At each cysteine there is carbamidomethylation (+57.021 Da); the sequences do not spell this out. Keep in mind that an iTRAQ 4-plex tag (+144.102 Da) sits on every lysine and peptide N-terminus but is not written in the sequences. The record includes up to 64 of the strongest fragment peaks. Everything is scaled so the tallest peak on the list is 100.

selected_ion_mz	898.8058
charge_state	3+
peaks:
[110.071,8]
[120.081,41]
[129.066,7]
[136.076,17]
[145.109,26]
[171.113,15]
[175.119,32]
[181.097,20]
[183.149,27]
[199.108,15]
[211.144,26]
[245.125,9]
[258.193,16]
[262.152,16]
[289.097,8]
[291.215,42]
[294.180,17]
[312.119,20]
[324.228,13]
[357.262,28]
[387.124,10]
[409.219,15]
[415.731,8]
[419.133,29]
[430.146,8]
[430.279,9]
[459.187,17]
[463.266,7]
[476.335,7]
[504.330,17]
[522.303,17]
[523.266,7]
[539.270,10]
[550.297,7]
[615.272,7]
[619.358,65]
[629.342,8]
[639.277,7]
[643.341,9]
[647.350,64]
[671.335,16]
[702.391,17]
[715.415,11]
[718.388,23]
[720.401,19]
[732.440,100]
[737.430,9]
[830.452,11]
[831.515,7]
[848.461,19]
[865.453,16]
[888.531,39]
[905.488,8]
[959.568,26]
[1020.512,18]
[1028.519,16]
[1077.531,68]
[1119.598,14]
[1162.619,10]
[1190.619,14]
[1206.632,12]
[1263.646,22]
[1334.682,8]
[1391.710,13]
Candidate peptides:
* IVFDTQGDGILGAGSCAGVPILFSR	99%
Calculated mass: 2693.3969 Da
Bond coverage: 23 of 24
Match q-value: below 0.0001
From protein: Nuclear pore complex protein Nup133 (Nup133, Q8R0G9)
Position in protein: 441-465
Protein's organism: Mus musculus
Observed mass: 2693.396 Da
Labelled peaks: y6 (732.440); b9 (1077.531); b4 (619.358); immonium F (120.081); y8 (888.531); y1 (175.119); b2 (357.262); PI-CO internal (183.149); tag ion (145.109); y9 (959.568); PI internal (211.144); y12 (1263.646); b6 (848.461); b5 (720.401); b8 (1020.512); b3 (504.330); y4 (522.303); b5-H2O (702.391); b1 (258.193); y2 (262.152); y3 (409.219); GI internal (171.113); y10 (1119.598); b10 (1190.619); y14 (1391.710); PIL internal (324.228); y11 (1206.632); y6-NH3 (715.415); b6-H2O (830.452); a10 (1162.619); y2-NH3 (245.125); b7 (905.488); y13 (1334.682); CAG internal (289.097); y7 (831.515); a3 (476.335); GA internal (129.066)

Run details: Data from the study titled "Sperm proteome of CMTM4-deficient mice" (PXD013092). organism=Mus musculus. Sample details: material: sperm; itraq mix: Cmtm4 knockout and wild type. Cleavage enzyme: trypsin. Recorded on Q Exactive.